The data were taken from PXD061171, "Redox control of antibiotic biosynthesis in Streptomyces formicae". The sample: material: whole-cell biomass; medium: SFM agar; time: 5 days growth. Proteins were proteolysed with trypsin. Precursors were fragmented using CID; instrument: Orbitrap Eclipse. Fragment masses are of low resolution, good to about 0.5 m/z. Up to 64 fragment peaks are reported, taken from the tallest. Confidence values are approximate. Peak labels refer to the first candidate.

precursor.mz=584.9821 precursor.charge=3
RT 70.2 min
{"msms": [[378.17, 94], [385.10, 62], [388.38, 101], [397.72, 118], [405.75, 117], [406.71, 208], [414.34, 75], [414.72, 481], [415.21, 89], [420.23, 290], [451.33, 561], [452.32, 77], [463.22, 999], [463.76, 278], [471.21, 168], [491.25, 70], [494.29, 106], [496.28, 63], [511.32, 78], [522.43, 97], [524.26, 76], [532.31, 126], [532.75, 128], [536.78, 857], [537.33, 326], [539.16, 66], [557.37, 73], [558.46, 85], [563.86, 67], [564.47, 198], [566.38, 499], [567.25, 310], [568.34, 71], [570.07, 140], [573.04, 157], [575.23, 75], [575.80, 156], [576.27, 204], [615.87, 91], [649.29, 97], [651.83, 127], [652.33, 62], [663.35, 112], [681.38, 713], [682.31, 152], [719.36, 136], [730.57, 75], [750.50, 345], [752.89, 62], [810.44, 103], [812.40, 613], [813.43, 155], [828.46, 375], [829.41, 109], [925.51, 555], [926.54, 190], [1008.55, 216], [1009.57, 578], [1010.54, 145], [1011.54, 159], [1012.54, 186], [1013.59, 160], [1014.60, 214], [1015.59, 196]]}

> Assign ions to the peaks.
b5-H2O²⁺ 397.72, b5²⁺ 406.71, y4²⁺ 414.72, y1 451.33, y1 13C 452.32, b6²⁺ or a2 463.22, y5²⁺ 471.21, b2 491.25, b7²⁺ 536.78, y2 566.38, b4 649.29, b9²⁺ 651.83, y3-H2O 663.35, y3 681.38, y3 13C 682.31, y4-H2O 810.44, b5 812.40, b5 13C 813.43, y4 828.46, y4 13C 829.41, b6 925.51, b6 13C 926.54

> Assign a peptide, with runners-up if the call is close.
(tmtpro)-GEGTYIFDDK(tmtpro) [0.99]

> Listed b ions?
b2, b4, b5, b6, b7 and b9.

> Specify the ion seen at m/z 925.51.
At m/z 925.51: b6, corresponding to the first 6 residues (GEGTYI), charge 1+.

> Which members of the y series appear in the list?
y1, y2, y3, y4 and y5.